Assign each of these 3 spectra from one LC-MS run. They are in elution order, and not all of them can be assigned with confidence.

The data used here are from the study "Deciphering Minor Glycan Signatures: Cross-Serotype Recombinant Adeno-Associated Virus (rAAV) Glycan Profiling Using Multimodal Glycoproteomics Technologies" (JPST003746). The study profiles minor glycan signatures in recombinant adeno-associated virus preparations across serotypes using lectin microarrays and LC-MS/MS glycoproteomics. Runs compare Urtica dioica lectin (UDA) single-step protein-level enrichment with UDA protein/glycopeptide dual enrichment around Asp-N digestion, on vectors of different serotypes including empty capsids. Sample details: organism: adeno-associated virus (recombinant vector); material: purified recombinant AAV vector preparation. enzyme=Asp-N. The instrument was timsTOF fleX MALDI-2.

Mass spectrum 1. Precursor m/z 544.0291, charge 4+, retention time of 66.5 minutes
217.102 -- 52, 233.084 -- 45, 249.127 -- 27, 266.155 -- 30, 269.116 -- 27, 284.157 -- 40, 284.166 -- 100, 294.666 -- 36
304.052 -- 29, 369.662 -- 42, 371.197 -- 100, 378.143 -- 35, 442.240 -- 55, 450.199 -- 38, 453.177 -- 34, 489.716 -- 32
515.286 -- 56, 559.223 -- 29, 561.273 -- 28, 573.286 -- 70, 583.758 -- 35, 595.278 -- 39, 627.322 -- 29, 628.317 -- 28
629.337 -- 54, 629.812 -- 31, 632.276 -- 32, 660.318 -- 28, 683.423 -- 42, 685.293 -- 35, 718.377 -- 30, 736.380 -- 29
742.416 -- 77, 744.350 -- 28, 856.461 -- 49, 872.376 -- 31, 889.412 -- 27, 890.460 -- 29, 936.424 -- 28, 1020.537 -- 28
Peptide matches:
- YNLNGRESIINPGTAMASHK (prob. 0.75)
Observed mass: 2172.087 Da
Interpreted peaks:
y2	284.17
y3	371.20
y5	573.29
y4	442.24
b6	718.38
y7+++	249.13

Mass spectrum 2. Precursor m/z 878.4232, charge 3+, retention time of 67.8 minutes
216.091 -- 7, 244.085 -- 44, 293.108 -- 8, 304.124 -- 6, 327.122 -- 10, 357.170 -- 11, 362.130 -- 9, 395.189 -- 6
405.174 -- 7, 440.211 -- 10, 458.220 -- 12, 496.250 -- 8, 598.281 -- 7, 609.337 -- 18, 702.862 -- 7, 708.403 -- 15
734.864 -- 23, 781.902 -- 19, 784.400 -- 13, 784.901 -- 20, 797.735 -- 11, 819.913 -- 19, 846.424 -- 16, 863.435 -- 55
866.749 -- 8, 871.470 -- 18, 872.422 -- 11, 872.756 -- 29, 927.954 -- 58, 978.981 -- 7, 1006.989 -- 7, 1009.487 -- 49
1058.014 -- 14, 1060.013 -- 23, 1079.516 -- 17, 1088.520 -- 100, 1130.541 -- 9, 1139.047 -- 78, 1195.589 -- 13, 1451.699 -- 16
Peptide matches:
- DGALTGTYESAVGN[Ammonia-loss]AESRYVLTGRY (prob. 0.65)
Observed mass: 2632.248 Da
Interpreted peaks:
y20++	1088.52
y21++	1139.05
y17++	927.95
y16++	863.44
y18++	1009.49
p-NH3+++	872.76
y13++	734.86
y19++	1060.01
y14++ isotope	784.90
y15++	819.91
y7	871.47
y5	609.34
y20-H2O++	1079.52
y13-NH3	1451.70
y6	708.40
y14++	784.40
y22++	1195.59
b5	458.22
p-H2O+++	872.42
b5-H2O	440.21
y21-NH3++	1130.54
y4	496.25
b7-H2O	598.28

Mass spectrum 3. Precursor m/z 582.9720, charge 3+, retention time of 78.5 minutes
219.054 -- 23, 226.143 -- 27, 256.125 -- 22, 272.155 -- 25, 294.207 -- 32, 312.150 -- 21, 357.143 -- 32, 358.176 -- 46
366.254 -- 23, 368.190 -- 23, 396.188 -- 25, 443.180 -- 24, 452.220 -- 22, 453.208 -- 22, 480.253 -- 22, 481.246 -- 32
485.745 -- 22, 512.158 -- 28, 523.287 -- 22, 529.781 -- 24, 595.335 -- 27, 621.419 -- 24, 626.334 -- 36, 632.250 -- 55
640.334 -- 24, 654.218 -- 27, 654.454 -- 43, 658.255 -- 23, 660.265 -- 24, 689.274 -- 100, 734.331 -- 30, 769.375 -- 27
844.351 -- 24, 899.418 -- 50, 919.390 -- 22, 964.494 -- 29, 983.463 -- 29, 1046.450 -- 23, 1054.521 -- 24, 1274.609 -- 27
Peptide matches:
- GSVGAGEPKC[+45.9877]PLM[+15.9949]VKVL (prob. 0.30)
Observed mass: 1745.894 Da
Interpreted peaks:
y6-CH4SO	654.45
y8	964.49
y10++	595.34